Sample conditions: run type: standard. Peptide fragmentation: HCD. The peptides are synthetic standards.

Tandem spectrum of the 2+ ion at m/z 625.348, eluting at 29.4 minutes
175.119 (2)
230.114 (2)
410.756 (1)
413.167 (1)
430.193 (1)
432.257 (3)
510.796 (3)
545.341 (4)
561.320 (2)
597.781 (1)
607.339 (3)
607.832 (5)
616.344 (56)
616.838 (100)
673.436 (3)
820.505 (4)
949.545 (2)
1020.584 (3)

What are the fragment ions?
175.119 [y(1) +R] | 432.257 [y(4) +SAV] | 545.341 [y(5) +L] | 673.436 [y(6) +K] | 820.505 [y(7) +F] | 410.756 [y(7)++] | 949.545 [y(8) +E] | 1020.584 [y(9) +A] | 510.796 [y(9)++] | 561.320 [y(10)++ +T] | 230.114 [b(2) +QT] | 430.193 [b(4) +AE] | 413.167 [b(4)-NH3] | 616.344 [precursor-H2O++] | 616.838 [precursor-NH3++]

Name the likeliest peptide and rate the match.
QTAEFKLSAVR
Match probability: 99%

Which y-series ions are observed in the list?
y1, y4, y5, y6, y7, y8, y9 and y10.

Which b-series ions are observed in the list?
b2 and b4.

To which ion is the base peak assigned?
The annotation at m/z 616.838 is precursor-NH3++, which stands for the whole peptide after loss of ammonia.

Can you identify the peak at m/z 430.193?
What appears at m/z 430.193 is b(4), namely the first 4 residues (QTAE), charge 1+.